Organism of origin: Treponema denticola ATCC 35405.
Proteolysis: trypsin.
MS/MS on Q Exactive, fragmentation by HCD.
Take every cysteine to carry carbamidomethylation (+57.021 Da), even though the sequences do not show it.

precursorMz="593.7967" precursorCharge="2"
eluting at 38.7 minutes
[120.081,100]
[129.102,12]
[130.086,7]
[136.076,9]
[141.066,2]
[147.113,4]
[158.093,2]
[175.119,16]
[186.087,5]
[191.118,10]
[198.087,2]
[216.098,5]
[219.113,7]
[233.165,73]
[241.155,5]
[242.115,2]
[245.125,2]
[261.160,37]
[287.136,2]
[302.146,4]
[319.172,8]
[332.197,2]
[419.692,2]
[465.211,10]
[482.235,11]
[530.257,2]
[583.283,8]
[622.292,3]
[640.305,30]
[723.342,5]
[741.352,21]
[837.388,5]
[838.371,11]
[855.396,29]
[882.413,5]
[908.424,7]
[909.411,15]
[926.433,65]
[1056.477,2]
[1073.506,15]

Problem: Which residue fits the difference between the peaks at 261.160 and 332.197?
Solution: The match is alanine (A): gap 71.037, residue mass 71.037.

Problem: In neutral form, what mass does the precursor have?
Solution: (m/z − 1.00728) × 2 = 1185.579 Da.

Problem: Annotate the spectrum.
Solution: 175.119 y1, 319.172 y3, 482.235 y4, 583.283 y5, 640.305 y6, 741.352 y7, 855.396 y8, 926.433 y9, 1073.506 y10, 261.160 b2, 332.197 b3, 158.093 y1-NH3, 245.125 y2-NH3, 302.146 y3-NH3, 465.211 y4-NH3, 622.292 y6-H2O, 723.342 y7-H2O, 837.388 y8-H2O, 838.371 y8-NH3, 419.692 y8-NH3++, 909.411 y9-NH3, 1056.477 y10-NH3, 530.257 b5-NH3, 233.165 a2, 186.087 AN internal, 191.118 FA-CO internal, 198.087 NT-H2O internal, 216.098 NT internal, 219.113 FA internal, 287.136 ANT internal, 120.081 immonium F, 136.076 immonium Y

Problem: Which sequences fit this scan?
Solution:
  IFANTGTYGSR: confident, 99%

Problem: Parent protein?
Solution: Metalloprotease TldD/E C-terminal domain-containing protein (TDE_2405, Q73JL3), residues 415 to 425.

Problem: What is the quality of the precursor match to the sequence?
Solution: Taking 593.7962 as the calculated m/z, the error equals +0.9 ppm.

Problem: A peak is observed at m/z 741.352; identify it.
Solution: The signal at m/z 741.352 is annotated y7: the last 7 residues (TGTYGSR), charge 1+.